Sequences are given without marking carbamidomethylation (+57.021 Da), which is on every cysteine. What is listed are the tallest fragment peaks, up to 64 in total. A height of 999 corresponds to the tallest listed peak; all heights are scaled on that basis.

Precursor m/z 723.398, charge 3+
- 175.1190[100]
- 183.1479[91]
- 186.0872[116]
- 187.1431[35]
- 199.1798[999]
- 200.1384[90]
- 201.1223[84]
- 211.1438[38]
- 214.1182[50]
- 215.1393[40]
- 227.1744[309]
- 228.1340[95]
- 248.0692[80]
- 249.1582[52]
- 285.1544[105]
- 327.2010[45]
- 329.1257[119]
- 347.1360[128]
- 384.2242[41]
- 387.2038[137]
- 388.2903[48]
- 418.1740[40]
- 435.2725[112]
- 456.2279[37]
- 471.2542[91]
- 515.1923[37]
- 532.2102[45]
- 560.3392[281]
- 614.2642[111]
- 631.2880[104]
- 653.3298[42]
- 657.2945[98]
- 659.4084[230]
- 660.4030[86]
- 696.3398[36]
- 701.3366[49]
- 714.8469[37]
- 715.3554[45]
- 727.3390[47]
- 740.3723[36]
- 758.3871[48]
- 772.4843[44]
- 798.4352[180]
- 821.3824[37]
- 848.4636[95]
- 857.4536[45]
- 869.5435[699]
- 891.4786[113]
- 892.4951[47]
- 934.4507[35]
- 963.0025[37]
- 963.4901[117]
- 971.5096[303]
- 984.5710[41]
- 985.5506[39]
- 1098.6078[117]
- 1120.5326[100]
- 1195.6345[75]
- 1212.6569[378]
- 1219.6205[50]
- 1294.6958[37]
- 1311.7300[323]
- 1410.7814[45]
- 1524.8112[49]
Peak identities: y_3+ +KLK at 388.2903, y_5+ +GD at 560.3392, y_6+ +V at 659.4084, y_7+ +I at 772.4843, y_8+ +P at 869.5435, y_8++ at 435.2725, y_9+ +D at 984.5710, y_10+ +N at 1098.6078, y_11+ +N at 1212.6569, y_12+ +V at 1311.7300, y_13+ +V at 1410.7814, y_14+ +N at 1524.8112, y_15++ +A at 798.4352, y_17++ +SV at 891.4786, y_18++ +C at 971.5096, b_2+ +LI at 227.1744, b_3+ +C at 387.2038, b_7+ at 758.3871, b_8+ +V at 857.4536, y_11-NH3+ at 1195.6345, y_12-NH3+ at 1294.6958, y_18-NH3++ at 963.0025, b_4-H2O+ at 456.2279, b_7-H2O+ at 740.3723, a_2+ at 199.1798, internal PI-CO at 183.1479, internal AN at 186.0872, internal PI at 211.1438, internal NV at 214.1182, internal CS at 248.0692, internal VAN at 285.1544, internal CSV-H2O at 329.1257, internal CSV at 347.1360, internal VANV at 384.2242, internal CSVA at 418.1740
Putative IDs: {"LICSVANVVNNDPIVGDKLK": "very high"}
PTMs: only the fixed ones | Molecular formula: C94H162N26O30S | Calculated monoisotopic mass: 2167.1671 Da | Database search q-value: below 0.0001 | Observed mass: 2167.172 Da | Stretches of unproven order: S4-V5, G16-D17, K18-K20

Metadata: Sample source (organism): Nasonia vitripennis. Enzyme used for proteolysis: trypsin. MS/MS acquired on Q Exactive HF.